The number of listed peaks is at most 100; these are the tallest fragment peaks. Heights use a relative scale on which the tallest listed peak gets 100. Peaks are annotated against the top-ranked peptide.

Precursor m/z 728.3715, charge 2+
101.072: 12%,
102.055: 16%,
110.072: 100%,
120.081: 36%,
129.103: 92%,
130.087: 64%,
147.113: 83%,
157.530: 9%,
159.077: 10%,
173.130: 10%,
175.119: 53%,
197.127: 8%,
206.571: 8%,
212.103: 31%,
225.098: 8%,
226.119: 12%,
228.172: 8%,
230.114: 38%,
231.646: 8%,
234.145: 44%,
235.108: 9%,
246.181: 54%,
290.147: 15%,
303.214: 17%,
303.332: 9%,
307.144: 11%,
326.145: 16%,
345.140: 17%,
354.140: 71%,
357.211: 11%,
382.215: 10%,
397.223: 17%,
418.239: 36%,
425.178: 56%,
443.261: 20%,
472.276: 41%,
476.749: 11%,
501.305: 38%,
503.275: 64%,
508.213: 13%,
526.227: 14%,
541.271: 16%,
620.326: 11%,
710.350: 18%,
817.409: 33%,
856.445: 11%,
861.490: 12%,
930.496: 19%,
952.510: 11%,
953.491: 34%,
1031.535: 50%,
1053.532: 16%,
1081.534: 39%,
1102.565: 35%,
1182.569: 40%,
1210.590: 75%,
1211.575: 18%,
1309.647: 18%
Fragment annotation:
m/z 147.113: y1
m/z 303.214: y2
m/z 418.239: y3
m/z 817.409: y8
m/z 930.496: y9
m/z 1031.535: y10
m/z 1102.565: y11
m/z 620.326: y12^2
m/z 354.140: b3
m/z 425.178: b4
m/z 526.227: b5
m/z 710.350: b7
m/z 129.103: y1-18
m/z 130.087: y1-17
m/z 1309.647: y13-17
m/z 508.213: b5-18
m/z 102.055: a1
m/z 326.145: a3
m/z 225.098: internal SH
m/z 357.211: internal ATLA
m/z 110.072: Imm-H
Sequence: [+42.0106]-SSHATLAAAADDRK
Confidence in the match: good
Other candidates: none found
Mods: acetylation on the N-terminus; Molecular formula: C59H98N20O23; Theoretical neutral mass: 1454.7114 Da; Intensity explained: 47%; Backbone bonds with an ion: 9 of 13; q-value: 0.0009; Source protein: Cwf18 pre-mRNA splicing factor (NCU01016, Q1K8D3); Neutral mass: 1454.728 Da; Residues whose order the peaks leave open: S1-S2, A8-D11

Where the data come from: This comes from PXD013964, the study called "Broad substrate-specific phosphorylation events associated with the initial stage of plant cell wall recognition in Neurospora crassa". Species sampled: Neurospora crassa. Experimental condition: strain: FGSC 2489; genotype: wild type; medium: Vogel's salts, pre-grown on 2% sucrose; treatment: D-galacturonic acid + L-rhamnose; dose: 1 mM each; time: 2 minute. The digestion used trypsin. The instrument in this experiment was Q Exactive.